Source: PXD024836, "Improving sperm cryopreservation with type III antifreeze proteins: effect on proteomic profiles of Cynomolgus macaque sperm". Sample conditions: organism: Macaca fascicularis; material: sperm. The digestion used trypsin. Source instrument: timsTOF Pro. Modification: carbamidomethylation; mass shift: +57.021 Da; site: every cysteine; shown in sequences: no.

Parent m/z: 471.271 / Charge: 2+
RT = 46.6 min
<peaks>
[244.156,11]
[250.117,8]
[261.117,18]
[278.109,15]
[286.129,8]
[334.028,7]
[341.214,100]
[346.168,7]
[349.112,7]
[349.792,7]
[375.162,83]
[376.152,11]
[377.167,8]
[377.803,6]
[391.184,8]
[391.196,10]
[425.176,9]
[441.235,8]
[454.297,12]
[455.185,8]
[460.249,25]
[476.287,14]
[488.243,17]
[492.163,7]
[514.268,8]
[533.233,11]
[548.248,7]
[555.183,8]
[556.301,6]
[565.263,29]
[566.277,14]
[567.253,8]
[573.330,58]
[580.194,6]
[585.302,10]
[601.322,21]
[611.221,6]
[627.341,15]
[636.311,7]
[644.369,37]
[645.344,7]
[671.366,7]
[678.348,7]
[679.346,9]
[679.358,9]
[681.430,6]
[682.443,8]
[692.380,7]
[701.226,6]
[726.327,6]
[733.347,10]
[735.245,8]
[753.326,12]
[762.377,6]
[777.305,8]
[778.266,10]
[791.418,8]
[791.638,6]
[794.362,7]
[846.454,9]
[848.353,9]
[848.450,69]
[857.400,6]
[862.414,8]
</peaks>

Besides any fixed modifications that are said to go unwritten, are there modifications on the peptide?
None to report.

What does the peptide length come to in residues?
It contains 8 residues.

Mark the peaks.
| m/z | ion |
|---|---|
| 261.117 | b2 |
| 341.214 | y3 |
| 375.162 | b3 |
| 391.196 | internal YNI |
| 454.297 | y4 |
| 460.249 | a4 |
| 488.243 | b4 |
| 573.330 | a5 |
| 601.322 | b5 |

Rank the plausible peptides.
PYNILPPK
How sure: 95%